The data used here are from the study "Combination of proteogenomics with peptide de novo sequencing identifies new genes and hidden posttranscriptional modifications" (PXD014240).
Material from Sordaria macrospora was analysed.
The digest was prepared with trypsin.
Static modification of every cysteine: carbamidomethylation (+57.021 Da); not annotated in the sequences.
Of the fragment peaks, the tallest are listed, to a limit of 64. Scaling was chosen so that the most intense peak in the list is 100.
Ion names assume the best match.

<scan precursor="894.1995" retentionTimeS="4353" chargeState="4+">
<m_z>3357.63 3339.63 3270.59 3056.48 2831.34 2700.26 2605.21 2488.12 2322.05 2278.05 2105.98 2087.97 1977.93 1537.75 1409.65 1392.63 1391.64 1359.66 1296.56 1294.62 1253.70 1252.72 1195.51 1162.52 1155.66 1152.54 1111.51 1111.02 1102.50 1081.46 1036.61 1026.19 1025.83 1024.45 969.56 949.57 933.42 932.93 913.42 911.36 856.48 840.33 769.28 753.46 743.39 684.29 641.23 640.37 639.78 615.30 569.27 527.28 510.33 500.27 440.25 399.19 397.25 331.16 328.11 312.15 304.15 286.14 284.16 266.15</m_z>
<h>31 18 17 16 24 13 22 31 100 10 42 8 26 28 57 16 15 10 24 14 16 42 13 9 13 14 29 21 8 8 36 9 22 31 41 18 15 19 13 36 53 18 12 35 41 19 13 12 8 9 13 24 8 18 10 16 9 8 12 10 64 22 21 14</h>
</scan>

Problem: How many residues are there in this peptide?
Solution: 33 amino acid residues.

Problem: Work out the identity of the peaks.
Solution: internal-PSV-H2O = 266.15, internal-PSV = 284.16, y3-H2O = 286.14, y3 = 304.15, internal-DPV = 312.15, internal-PDD = 328.11, internal-PSVL = 397.25, internal-DPVS = 399.19, internal-KDPV = 440.25, y5 = 500.27, y6 = 615.30, b12-H2O++ = 639.78, b5 = 641.23, internal-PDDLQD = 684.29, y7 = 743.39, b6 = 769.28, b7 = 840.33, y8 = 856.48, b8 = 911.36, b17++ = 932.93, y9 = 969.56, b9 = 1024.45, b10 = 1081.46, b20-NH3++ = 1102.50, b20++ = 1111.02, b21-H2O++ = 1152.54, y11 = 1155.66, b11 = 1195.51, y12 = 1252.72, b12 = 1296.56, b25++ = 1359.66, b13-H2O = 1391.64, b13-NH3 = 1392.63, b13 = 1409.65, b14 = 1537.75, b18 = 1977.93, b19-H2O = 2087.97, b19 = 2105.98, b21 = 2322.05, b23-H2O = 2488.12, b24 = 2605.21, b25-H2O = 2700.26, b26 = 2831.34, b28-H2O = 3056.48, b30 = 3270.59, b31-H2O = 3339.63, b31 = 3357.63

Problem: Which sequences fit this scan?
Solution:
- WSDDHQAALGNTLKPDDLQDTPSVLLKDPVSPT, probability 0.99

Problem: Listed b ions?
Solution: b5, b6, b7, b8, b9, b10, b11, b12, b13, b14, b17, b18, b19, b20, b21, b24, b25, b26, b30 and b31.

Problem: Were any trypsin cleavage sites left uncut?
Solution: Total missed: 1 (after K27).

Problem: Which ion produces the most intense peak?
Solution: The ion at m/z 2322.05 is b21, corresponding to the first 21 residues (WSDDHQAALGNTLKPDDLQDT), charge 1+.